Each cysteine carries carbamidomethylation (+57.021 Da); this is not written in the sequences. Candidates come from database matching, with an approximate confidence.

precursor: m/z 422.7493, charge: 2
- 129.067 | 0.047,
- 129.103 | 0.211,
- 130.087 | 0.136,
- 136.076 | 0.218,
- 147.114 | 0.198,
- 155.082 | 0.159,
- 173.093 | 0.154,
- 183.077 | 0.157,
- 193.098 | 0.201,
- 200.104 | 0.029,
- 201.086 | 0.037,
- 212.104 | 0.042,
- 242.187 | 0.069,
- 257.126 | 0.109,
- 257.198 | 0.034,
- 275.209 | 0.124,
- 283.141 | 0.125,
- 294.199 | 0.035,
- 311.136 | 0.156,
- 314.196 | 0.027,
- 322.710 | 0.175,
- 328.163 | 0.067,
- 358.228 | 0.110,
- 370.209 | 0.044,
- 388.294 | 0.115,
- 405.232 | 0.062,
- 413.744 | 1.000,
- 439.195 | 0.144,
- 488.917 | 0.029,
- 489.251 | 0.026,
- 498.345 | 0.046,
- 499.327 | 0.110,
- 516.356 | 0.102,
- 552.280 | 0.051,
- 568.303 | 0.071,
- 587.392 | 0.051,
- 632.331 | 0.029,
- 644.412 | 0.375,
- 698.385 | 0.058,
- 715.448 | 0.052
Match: EAGAQLKK
Certainty: 99%
Mass error: +3.1 ppm
Protein match: Uteroglobin (SCGB1A1, P11684)
Position in protein: 57-64
Protein's organism: Homo sapiens
Precursor neutral mass: 843.484 Da
Residues the ladder does not order: none
Identified fragments:
m/z 147.114: y1
m/z 275.209: y2
m/z 388.294: y3
m/z 516.356: y4
m/z 587.392: y5
m/z 294.199: y5²⁺
m/z 644.412: y6
m/z 322.710: y6²⁺
m/z 715.448: y7
m/z 358.228: y7²⁺
m/z 201.086: b2
m/z 698.385: b7
m/z 129.103: y1-H2O
m/z 130.087: y1-NH3
m/z 257.198: y2-H2O
m/z 498.345: y4-H2O
m/z 499.327: y4-NH3
m/z 314.196: y6-NH3²⁺
m/z 183.077: b2-H2O
m/z 311.136: b4-H2O
m/z 439.195: b5-H2O
m/z 552.280: b6-H2O
m/z 173.093: a2
m/z 413.744: precursor-H2O²⁺
m/z 129.067: internal AG
m/z 200.104: internal AQ
m/z 242.187: internal LK
m/z 257.126: internal GAQ
m/z 328.163: internal AGAQ
m/z 370.209: internal GAQL

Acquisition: Source organism: Homo sapiens. Digestion protease: trypsin. Fragment ions were generated by HCD.